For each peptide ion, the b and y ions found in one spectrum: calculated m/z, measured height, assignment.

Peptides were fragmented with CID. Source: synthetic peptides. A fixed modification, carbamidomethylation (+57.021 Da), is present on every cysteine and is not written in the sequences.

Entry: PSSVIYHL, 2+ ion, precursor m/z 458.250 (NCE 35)
132.102 3 y1
185.092 22 b2
269.161 17 y2
272.124 6 b3
273.158 3 y4(2+)
371.193 15 b4
392.703 100 b7(2+)
409.724 1 y7(2+)
432.224 31 y3
484.277 9 b5
545.308 40 y4
644.377 16 y5
647.340 16 b6
731.409 69 y6
784.399 19 b7
818.441 35 y7

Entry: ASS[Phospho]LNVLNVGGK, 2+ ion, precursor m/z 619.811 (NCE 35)
204.134 2 y2
261.156 23 y3
326.075 4 b3
360.224 17 y4
400.735 1 y8(2+)
439.159 2 b4
457.277 3 y9(2+)
474.267 46 y5
540.776 5 y10(2+)
553.202 35 b5
584.292 7 y11(2+)
587.351 100 y6
652.270 12 b6
686.420 30 y7
765.354 6 b7
800.462 50 y8
879.397 4 b8
913.547 8 y9
978.466 7 b9
1035.487 1 b10
1080.545 3 y10
1092.509 2 b11

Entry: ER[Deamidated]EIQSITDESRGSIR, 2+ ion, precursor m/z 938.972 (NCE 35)
288.203 2 y2
416.178 3 b3
432.257 7 y4
529.262 3 b4
588.358 2 y5
601.780 1 b10(2+)
610.815 3 y11(2+)
645.296 1 b11(2+)
657.320 7 b5
675.390 35 y6
723.347 4 b12(2+)
731.386 36 y13(2+)
744.352 5 b6
751.858 3 b13(2+)
795.908 85 y14(2+)
804.432 100 y7
851.916 4 b15(2+)
857.436 3 b7
874.450 36 y15(2+)
919.459 30 y8
1020.507 2 y9
1073.511 8 b9
1202.554 2 b10
1220.623 4 y11
1289.586 2 b11
1445.687 5 b12
1702.824 2 b15

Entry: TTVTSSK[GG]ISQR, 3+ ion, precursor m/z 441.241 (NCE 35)
175.119 9 y1
203.103 16 b2
252.150 2 y4(2+)
303.178 4 y2
373.219 4 y5(2+)
390.210 25 y3
403.219 15 b4
410.214 2 b7(2+)
416.735 23 y6(2+)
460.251 9 y7(2+)
466.756 2 b8(2+)
503.294 23 y4
510.272 1 b9(2+)
510.775 35 y8(2+)
560.309 100 y9(2+)
574.301 6 b10(2+)
577.283 1 b6
610.833 9 y10(2+)
819.421 1 b7

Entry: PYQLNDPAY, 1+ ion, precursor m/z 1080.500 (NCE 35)
350.171 4 y3
389.182 16 b3
465.198 2 y4
502.266 10 b4
579.241 1 y5
616.309 10 b5
692.325 5 y6
731.336 100 b6
820.384 6 y7
828.389 1 b7
899.426 25 b8

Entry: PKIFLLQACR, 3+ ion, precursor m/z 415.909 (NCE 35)
175.119 6 y1
203.597 2 y3(2+)
226.155 4 b2
267.626 13 y4(2+)
300.199 9 b5(2+)
324.168 19 y5(2+)
335.150 19 y2
339.239 2 b3
356.741 32 b6(2+)
406.187 100 y3
454.245 2 y7(2+)
456.289 2 b8(2+)
486.307 4 b4
510.787 4 y8(2+)
534.245 100 y4
536.305 6 b9(2+)
574.834 6 y9(2+)
599.392 34 b5
647.329 9 y5
712.476 17 b6

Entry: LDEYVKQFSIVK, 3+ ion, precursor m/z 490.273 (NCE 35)
229.118 24 b2
246.181 2 y2
297.186 1 y5(2+)
358.161 4 b3
359.265 3 y3
361.216 2 y6(2+)
374.697 1 b6(2+)
425.263 14 y7(2+)
438.727 2 b7(2+)
446.297 8 y4
474.797 23 y8(2+)
521.224 3 b4
556.329 40 y9(2+)
593.366 10 y5
612.319 19 b10(2+)
620.293 100 b5
661.853 2 b11(2+)
678.364 96 y11(2+)
721.424 7 y6
748.388 2 b6
849.519 1 y7

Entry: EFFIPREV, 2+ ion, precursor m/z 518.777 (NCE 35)
277.118 3 b2
424.187 5 b3
460.237 2 b7(2+)
500.283 100 y4
537.271 6 b4
613.367 6 y5
760.435 7 y6

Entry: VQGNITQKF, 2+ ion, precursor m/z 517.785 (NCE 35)
166.086 5 y1
228.134 29 b2
285.156 6 b3
294.181 16 y2
399.199 4 b4
404.222 10 y7(2+)
422.240 6 y3
435.246 9 b8(2+)
468.251 20 y8(2+)
512.283 4 b5
523.287 6 y4
613.330 3 b6
636.372 5 y5
741.389 13 b7
750.414 5 y6
807.436 100 y7
869.484 5 b8
935.495 2 y8

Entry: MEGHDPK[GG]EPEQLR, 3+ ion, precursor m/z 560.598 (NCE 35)
175.119 7 y1
228.089 2 b4(2+)
261.090 15 b2
285.602 3 b5(2+)
288.203 3 y2
318.112 3 b3
321.682 41 y5(2+)
386.203 5 y6(2+)
416.262 14 y3
455.171 29 b4
507.272 15 y7(2+)
519.719 87 b8(2+)
545.304 38 y4
555.799 18 y8(2+)
568.245 2 b9(2+)
570.198 41 b5
613.312 7 y9(2+)
632.767 10 b10(2+)
642.357 100 y5
667.250 6 b6
710.352 46 y11(2+)
753.338 9 b12(2+)
771.400 26 y6
774.874 23 y12(2+)
909.388 5 b7
1038.431 10 b8

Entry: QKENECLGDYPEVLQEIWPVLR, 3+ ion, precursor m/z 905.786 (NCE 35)
288.203 2 y2
335.705 1 y5(2+)
387.271 2 y3
484.324 76 y4
500.246 1 b4
520.798 2 y8(2+)
537.730 2 b9(2+)
577.340 1 y9(2+)
619.261 2 b10(2+)
626.874 3 y10(2+)
629.289 3 b5
667.788 1 b11(2+)
670.404 100 y5
732.309 6 b12(2+)
739.922 23 y12(2+)
781.843 18 b13(2+)
783.488 37 y6
789.320 3 b6
821.454 12 y13(2+)
838.385 18 b14(2+)
878.967 8 y14(2+)
912.530 16 y7
959.425 19 b8
964.020 3 y16(2+)
966.936 16 b16(2+)
1023.478 63 b17(2+)
1040.589 31 y8
1044.035 4 y17(2+)
1074.452 12 b9
1108.556 14 y18(2+)
1116.518 62 b18(2+)
1153.673 17 y9
1165.044 2 b19(2+)
1165.578 2 y19(2+)
1214.578 5 b20(2+)
1230.099 2 y20(2+)
1237.515 15 b10
1252.741 7 y10
1271.120 13 b21(2+)
1381.784 2 y11
1463.611 2 b12
1478.837 4 y12
1562.679 2 b13
1675.763 3 b14

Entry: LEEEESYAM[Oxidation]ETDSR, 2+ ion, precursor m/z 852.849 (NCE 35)
243.134 2 b2
262.151 15 y2
372.177 9 b3
377.178 14 y3
478.226 19 y4
501.219 10 b4
602.743 8 y10(2+)
607.268 30 y5
630.262 16 b5
717.294 9 b6
731.786 28 y12(2+)
754.304 53 y6
796.307 2 y13(2+)
825.341 100 y7
880.357 16 b7
951.394 17 b8
988.404 46 y8
1075.436 75 y9
1098.430 12 b9
1204.479 37 y10
1227.472 14 b10
1328.520 12 b11
1333.521 19 y11
1443.547 17 b12
1462.564 13 y12
1530.579 4 b13